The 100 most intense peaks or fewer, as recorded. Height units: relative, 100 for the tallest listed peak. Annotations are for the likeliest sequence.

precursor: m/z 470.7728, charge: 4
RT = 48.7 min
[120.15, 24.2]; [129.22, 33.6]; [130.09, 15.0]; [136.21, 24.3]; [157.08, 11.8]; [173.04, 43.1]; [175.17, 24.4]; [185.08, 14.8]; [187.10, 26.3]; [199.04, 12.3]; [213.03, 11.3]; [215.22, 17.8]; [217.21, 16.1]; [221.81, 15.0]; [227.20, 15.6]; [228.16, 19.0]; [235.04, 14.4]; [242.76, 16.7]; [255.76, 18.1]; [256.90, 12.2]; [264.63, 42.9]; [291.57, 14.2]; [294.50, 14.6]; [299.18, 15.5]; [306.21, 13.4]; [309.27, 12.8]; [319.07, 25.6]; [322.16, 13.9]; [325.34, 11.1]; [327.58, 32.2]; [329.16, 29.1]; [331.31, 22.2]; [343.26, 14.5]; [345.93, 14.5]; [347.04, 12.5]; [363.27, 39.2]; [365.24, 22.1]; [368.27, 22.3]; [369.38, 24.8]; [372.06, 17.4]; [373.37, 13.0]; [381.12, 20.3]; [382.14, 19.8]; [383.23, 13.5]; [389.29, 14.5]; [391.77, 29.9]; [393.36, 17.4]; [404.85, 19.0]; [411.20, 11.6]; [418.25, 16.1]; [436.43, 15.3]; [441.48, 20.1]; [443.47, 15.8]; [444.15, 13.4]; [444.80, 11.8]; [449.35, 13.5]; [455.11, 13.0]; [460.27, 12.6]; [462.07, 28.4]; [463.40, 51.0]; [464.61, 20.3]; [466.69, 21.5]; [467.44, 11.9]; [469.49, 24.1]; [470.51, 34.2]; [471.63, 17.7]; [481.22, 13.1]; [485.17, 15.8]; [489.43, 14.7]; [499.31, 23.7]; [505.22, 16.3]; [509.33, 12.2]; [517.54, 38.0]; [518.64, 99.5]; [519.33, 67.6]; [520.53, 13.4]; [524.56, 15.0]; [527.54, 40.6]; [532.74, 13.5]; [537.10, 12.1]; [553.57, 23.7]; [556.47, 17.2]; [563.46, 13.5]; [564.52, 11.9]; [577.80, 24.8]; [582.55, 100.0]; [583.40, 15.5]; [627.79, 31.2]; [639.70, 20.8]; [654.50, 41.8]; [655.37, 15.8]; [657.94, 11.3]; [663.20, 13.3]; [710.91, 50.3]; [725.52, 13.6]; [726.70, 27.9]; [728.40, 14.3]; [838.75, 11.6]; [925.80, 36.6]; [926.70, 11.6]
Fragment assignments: 175.17: y1, 443.47: b4, 463.40: y8++, 517.54: y4, 527.54: y9++, 556.47: b5, 627.79: y11++, 654.50: y5, 655.37: y5 isotope, 663.20: y12++, 725.52: y6, 838.75: y7, 925.80: y8, 926.70: y8 isotope
Peptide call: VKNTIATVQSIAHQTLR (prob. 0.99)
Molecular formula: C81H142N26O25; Precursor mass error: -1.0 ppm; Share of listed intensity explained: 16%; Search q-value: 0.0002; Stretches of unproven order: V1-T4, T7-V8, Q14-L16

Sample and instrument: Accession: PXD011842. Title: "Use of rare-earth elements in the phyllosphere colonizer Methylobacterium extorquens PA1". Organism(s): Methylorubrum extorquens PA1. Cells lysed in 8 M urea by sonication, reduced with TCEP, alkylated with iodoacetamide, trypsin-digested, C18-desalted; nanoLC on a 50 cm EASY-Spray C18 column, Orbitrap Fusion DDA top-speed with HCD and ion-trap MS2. Experimental condition: strain: PA1; material: bacterial cells. The digest was prepared with trypsin. The measurements used Orbitrap Fusion as the mass spectrometer and HCD for fragmentation. MS2 resolution: low (0.5 m/z tolerance).